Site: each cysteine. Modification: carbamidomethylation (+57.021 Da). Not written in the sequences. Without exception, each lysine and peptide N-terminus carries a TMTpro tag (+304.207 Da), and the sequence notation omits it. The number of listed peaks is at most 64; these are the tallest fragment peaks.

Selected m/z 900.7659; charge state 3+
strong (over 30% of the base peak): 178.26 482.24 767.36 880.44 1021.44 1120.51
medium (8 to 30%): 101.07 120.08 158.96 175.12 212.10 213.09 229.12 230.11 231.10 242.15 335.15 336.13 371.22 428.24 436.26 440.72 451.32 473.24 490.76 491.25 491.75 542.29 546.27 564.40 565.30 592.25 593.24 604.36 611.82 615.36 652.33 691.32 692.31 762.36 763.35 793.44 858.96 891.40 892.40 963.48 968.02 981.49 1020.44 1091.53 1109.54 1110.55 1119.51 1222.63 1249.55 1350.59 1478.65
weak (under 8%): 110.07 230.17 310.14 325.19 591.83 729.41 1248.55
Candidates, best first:
1) MESDLTQLQTEVEEAVQECR selected as M+1 (possible, 40%)
2) MESDLTQLQ[+0.9840]TEVEEAVQECR (unlikely, 10%)
Observed mass: 2699.276 Da (M+1 peak)
Assignments under the best match:
101.07  Q immonium
175.12  y1
335.15  y2
436.26  b1
565.30  b2
592.25  y4
652.33  b3
691.32  y5
762.36  y6
767.36  b4
880.44  b5
891.40  y7
892.40  y7 iso1
963.48  b6-H2O
981.49  b6
1020.44  y8
1021.44  y8 iso1
1091.53  b7-H2O
1109.54  b7
1110.55  b7 iso1
1119.51  y9
1120.51  y9 iso1
1222.63  b8
1248.55  y10
1249.55  y10 iso1

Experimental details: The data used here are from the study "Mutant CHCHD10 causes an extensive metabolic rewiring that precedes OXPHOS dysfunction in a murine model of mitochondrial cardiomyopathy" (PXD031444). The sample analysed here came from Mus musculus. Sample details: material: heart. The digestion used trypsin. Tandem mass spectra were obtained on Orbitrap Fusion Lumos by means of HCD fragmentation.